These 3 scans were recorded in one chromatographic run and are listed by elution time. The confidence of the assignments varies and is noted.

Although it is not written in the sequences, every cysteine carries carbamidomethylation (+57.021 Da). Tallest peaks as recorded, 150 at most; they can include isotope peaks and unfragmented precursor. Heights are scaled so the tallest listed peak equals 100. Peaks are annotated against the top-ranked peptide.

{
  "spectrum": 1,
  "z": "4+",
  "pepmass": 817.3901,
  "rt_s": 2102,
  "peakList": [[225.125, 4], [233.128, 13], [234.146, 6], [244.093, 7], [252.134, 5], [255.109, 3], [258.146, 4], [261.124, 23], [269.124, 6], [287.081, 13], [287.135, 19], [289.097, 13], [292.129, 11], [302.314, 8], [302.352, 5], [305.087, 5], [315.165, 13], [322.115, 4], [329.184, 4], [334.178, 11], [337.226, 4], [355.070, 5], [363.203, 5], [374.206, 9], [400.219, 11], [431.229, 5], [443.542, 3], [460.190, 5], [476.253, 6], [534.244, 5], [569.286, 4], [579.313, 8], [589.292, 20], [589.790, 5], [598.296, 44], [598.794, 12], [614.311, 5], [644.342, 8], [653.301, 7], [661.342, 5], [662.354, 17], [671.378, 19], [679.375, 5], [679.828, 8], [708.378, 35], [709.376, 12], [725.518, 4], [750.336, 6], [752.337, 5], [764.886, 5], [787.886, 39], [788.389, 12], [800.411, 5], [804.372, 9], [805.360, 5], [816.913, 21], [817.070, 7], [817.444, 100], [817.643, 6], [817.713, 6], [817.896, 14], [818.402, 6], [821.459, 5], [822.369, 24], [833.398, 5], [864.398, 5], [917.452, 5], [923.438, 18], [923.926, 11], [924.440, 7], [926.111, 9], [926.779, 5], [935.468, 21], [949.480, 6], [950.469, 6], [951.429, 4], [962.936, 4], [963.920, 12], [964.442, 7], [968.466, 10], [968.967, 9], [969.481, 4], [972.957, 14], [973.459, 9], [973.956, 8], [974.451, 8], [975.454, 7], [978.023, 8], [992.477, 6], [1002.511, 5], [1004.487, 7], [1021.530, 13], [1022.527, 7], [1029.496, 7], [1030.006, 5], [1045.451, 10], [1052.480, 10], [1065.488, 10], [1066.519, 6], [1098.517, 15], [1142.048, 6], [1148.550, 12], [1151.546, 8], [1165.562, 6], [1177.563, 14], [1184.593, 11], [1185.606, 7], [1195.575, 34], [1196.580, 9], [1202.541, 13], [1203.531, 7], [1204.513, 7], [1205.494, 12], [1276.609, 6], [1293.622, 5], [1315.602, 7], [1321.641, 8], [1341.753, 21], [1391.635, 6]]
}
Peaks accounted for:
ion	m/z
y6	708.378
y7	821.459
y9	1021.530
y10	1184.593
y11	1321.641
y11^2	661.342
y17^2	968.466
b3	305.087
y2-NH3	287.135
y3-NH3	400.219
b3-H2O	287.081
b18-NH3^2	963.920
y6 isotope	709.376
y17^2 isotope	968.967
y9 isotope	1022.527
y10 isotope	1185.606
Suggested sequence: GSCQGPPIWM[Oxidation]QAGEADNKHYAEIPGHIER as its M+2 isotope, likely, 65% or something else, long shot, 35%
Neutral mass: 3265.531 Da (M+2 peak)

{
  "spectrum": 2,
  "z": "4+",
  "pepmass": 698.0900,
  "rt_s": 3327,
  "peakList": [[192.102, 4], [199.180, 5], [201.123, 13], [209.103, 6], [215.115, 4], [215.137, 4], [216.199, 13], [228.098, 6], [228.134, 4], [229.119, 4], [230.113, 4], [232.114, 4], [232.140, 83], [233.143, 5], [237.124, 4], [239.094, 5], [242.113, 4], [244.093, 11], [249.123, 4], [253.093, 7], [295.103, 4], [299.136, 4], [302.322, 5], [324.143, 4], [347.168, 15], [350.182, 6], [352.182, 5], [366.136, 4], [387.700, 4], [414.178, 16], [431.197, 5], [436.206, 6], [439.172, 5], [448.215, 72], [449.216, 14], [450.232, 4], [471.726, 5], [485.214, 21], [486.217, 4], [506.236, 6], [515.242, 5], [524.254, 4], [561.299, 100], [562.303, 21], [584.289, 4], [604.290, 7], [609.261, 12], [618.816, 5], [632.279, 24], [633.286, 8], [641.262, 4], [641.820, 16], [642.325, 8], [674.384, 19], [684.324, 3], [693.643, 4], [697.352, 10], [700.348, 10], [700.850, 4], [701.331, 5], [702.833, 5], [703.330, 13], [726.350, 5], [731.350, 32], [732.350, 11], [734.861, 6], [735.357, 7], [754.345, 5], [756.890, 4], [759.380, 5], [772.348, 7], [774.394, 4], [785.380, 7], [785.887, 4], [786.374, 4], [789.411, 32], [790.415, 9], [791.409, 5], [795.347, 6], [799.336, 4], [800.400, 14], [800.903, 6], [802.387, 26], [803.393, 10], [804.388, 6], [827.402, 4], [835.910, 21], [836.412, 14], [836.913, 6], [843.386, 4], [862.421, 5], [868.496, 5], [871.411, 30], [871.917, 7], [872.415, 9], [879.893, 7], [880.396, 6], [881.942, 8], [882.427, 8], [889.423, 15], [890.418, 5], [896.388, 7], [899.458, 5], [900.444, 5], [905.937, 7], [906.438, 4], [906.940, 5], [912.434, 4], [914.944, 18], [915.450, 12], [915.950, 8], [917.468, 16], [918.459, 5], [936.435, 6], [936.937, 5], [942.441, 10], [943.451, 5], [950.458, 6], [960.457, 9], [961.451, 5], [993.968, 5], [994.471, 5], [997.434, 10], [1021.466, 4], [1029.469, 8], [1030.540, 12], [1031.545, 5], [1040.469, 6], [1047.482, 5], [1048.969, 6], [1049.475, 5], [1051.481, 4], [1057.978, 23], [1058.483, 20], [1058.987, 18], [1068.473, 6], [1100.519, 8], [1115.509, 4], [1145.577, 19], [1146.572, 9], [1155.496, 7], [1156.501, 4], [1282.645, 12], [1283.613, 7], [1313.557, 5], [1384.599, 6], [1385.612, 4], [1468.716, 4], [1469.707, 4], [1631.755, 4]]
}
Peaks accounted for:
ion	m/z
y2	232.140
y3	347.168
y4	448.215
y5	561.299
y6	674.384
y7	789.411
y8	917.468
y9	1030.540
y10	1145.577
y11	1282.645
y11^2	641.820
y12	1468.716
y12^2	734.861
y13^2	785.380
y14^2	835.910
y16^2	914.944
y17^2	950.458
y18^2	993.968
b3	414.178
b4	485.214
b5	632.279
b6	731.350
b7	802.387
b8	889.423
b9	960.457
b10	1047.482
b10^2	524.254
b16^2	879.893
b17^2	936.435
b19^2	1057.978
y2-NH3	215.115
y8-H2O	899.458
y8-NH3	900.444
y8-H2O^2	450.232
y12-NH3^2	726.350
y14-NH3^2	827.402
y15-H2O^2	862.421
y16-H2O^2	905.937
b8-H2O	871.411
b8-H2O^2	436.206
b9-H2O	942.441
b9-H2O^2	471.726
b10-H2O	1029.469
b10-H2O^2	515.242
b11-H2O	1100.519
b19-H2O^2	1048.969
a2	249.123
a5	604.290
a7	774.394
internal-DI-CO	201.123
internal-HA	209.103
internal-IT	215.137
internal-DI	229.119
internal-ASA	230.113
internal-QD	244.093
internal-HD	253.093
internal-WH	324.143
internal-WHD	439.172
y2 isotope	233.143
y4 isotope	449.216
b4 isotope	486.217
y5 isotope	562.303
b5 isotope	633.286
y11^2 isotope	642.325
b6 isotope	732.350
y12^2 isotope	735.357
y13^2 isotope	785.887
y7 isotope	790.415
b7 isotope	803.393
y14^2 isotope	836.412
y14^2 2nd isotope	836.913
b8-H2O isotope	872.415
b16^2 isotope	880.396
b8 isotope	890.418
y16-H2O^2 isotope	906.438
y16-H2O^2 2nd isotope	906.940
y16^2 isotope	915.450
y16^2 2nd isotope	915.950
b17^2 isotope	936.937
b9-H2O isotope	943.451
y18^2 isotope	994.471
y9 isotope	1031.545
b19-H2O^2 isotope	1049.475
b19^2 isotope	1058.483
b19^2 2nd isotope	1058.987
y10 isotope	1146.572
y12 isotope	1469.707
Suggested sequence: FEHAFVASASATTWHDIQDIITDGR as its M+1 isotope, near certain, 99%
Neutral mass: 2788.331 Da (M+1 peak)

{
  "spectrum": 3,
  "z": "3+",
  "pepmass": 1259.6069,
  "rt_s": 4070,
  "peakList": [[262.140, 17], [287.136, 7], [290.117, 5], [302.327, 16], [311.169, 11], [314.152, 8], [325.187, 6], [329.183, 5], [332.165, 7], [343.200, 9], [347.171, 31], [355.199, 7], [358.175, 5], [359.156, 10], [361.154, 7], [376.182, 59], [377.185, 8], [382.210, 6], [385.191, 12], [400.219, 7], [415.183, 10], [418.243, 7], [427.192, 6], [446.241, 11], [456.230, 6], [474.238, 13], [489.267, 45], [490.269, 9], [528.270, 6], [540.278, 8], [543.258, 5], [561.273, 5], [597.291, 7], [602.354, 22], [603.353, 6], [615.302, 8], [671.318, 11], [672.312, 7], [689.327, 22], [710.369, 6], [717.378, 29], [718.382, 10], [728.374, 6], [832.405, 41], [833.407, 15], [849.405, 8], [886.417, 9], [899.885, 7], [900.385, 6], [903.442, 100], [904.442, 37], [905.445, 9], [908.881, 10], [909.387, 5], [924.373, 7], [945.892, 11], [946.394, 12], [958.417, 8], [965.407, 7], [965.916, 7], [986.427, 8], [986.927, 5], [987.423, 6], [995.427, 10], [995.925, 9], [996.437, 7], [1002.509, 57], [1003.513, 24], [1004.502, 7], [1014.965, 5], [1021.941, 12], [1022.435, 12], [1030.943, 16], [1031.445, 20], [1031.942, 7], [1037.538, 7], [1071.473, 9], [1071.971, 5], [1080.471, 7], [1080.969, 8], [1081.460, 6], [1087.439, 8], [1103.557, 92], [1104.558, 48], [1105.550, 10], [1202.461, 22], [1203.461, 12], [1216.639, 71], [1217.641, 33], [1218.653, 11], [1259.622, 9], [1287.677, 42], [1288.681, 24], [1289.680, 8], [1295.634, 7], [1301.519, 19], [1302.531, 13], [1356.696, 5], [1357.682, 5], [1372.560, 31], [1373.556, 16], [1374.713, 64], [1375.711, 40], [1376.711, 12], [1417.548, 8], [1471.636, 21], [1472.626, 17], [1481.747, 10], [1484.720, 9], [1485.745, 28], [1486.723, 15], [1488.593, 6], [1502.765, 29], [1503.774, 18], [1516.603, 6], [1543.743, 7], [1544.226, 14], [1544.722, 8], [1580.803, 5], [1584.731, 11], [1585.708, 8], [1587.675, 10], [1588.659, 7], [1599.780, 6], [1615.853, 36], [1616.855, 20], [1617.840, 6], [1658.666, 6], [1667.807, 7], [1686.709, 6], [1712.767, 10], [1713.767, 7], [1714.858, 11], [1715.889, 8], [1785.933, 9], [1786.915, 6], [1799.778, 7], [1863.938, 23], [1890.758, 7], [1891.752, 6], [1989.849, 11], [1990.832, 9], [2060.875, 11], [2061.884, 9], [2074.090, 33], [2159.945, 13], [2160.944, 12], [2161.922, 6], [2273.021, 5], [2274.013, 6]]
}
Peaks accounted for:
ion	m/z
y2	262.140
y3	376.182
y4	489.267
y5	602.354
y6	717.378
y7	832.405
y8	903.442
y9	1002.509
y10	1103.557
y11	1216.639
y12	1287.677
y13	1374.713
y14	1502.765
y15	1615.853
y29^2	1543.743
b3	332.165
b5	474.238
b6	561.273
b7	689.327
b18^2	945.892
b19	1989.849
b19^2	995.427
b20	2060.875
b20^2	1030.943
b21	2159.945
b21^2	1080.471
b22	2273.021
y3-H2O	358.175
y3-NH3	359.156
y8-NH3	886.417
y13-H2O	1356.696
y13-NH3	1357.682
y14-NH3	1485.745
b3-H2O	314.152
b4-H2O	385.191
b5-H2O	456.230
b6-H2O	543.258
b7-H2O	671.318
b19-H2O^2	986.427
b20-H2O^2	1021.941
b21-H2O^2	1071.473
a5	446.241
internal-ASQ	287.136
internal-MSA	290.117
internal-LQS-H2O	311.169
internal-LQS	329.183
internal-MSAA	361.154
internal-LQSA	400.219
internal-ADDI	415.183
y3 isotope	377.185
y4 isotope	490.269
y5 isotope	603.353
y6 isotope	718.382
y7 isotope	833.407
y8 isotope	904.442
y8 2nd isotope	905.445
b18^2 isotope	946.394
b19-H2O^2 isotope	986.927
b19-H2O^2 2nd isotope	987.423
b19^2 isotope	995.925
y9 isotope	1003.513
b20-H2O^2 isotope	1022.435
b20^2 isotope	1031.445
b20^2 2nd isotope	1031.942
b21-H2O^2 isotope	1071.971
b21^2 isotope	1080.969
y10 isotope	1104.558
y11 isotope	1217.641
y11 2nd isotope	1218.653
y12 isotope	1288.681
y12 2nd isotope	1289.680
y13 isotope	1375.711
y13 2nd isotope	1376.711
y14 isotope	1503.774
y15 isotope	1616.855
b20 isotope	2061.884
b21 isotope	2160.944
b22 isotope	2274.013
Suggested sequence: LMSAASQPDEASHGTEYDVAVLQSALTVADDIINDK as its M+2 isotope, near certain, 99%
Neutral mass: 3775.799 Da (M+2 peak)

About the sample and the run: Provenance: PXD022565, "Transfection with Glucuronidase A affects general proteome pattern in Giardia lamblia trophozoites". The sample originates from Giardia duodenalis assemblage B. The study tests how stable transfection with a plasmid expressing a foreign gene (E. coli glucuronidase A, GusA, with a puromycin resistance marker) changes the whole proteome of Giardia lamblia WBC6 trophozoites. Untransfected and GusA-transfected trophozoites were compared by label-free shotgun proteomics with three biological replicates each and three repeat injections. Sample conditions: strain: WBC6; material: trophozoites; genotype: wild type (untransfected); medium: modified TYI-S-33. Digestion protease: trypsin. Which instrument and fragmentation? Q Exactive HF and HCD.